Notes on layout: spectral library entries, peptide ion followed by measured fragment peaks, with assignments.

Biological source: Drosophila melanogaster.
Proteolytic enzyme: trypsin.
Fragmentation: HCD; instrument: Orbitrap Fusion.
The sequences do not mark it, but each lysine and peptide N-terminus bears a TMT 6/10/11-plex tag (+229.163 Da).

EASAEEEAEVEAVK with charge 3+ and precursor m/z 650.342
136.076 3
148.060 2
155.082 4
159.092 2
173.092 5 int AE-CO
175.119 7
176.160 3
183.076 5 int AE-H2O
183.113 5
184.061 2
188.160 3
201.087 23 int AE
201.123 10 int EV-CO
211.108 2 int EV-H2O
229.118 12 int EV
230.170 51 cleaved tag
231.097 2 int EE-CO
241.082 14 int EE-H2O
248.181 11
259.092 26 int EE
285.658 2
288.203 2
300.155 4 int AEV
301.243 5
312.119 6 int AEE-H2O
329.238 9
330.129 6 int AEE
331.218 4 a1
331.254 2
340.150 3
345.197 2
352.114 3
359.184 7
359.213 11 b1
370.124 3 int EEE-H2O
376.275 100 y1
388.135 3 int EEE
414.700 2
423.706 17
430.250 9 b2
442.322 2
446.284 4
473.328 7
475.344 63 y2
479.221 3
488.227 18
488.256 4
499.271 5 b3-H2O
502.282 4
517.282 21 b3
523.344 2
523.746 10
546.381 69 y3
557.350 10
559.294 5
560.324 5 a4
570.308 7 b4-H2O
572.324 3
588.319 49 b4
601.387 6
629.345 4
641.383 10
657.413 12 y4-H2O
658.397 3 y4-NH3
675.424 72 y4
689.366 8 a5
700.383 6
716.357 2
717.362 92 b5
742.430 7
745.374 6
762.398 3
771.420 3
774.492 21 y5
818.409 9 a6
828.394 5 b6-H2O
846.404 88 b6
857.458 3
873.432 3
874.435 3
885.526 3 y6-H2O
903.535 7 y6
942.491 2
947.452 9 a7
957.437 5 b7-H2O
970.542 3
971.544 4
974.573 3 y7
975.447 58 b7
1018.488 3 a8
1028.473 3 b8-H2O
1046.484 27 b8
1141.530 3
1141.647 5
1142.649 5
1143.533 3
1143.650 5
1147.531 6 a9
1157.516 3 b9-H2O
1175.526 35 b9
Reliability: very strong, 99%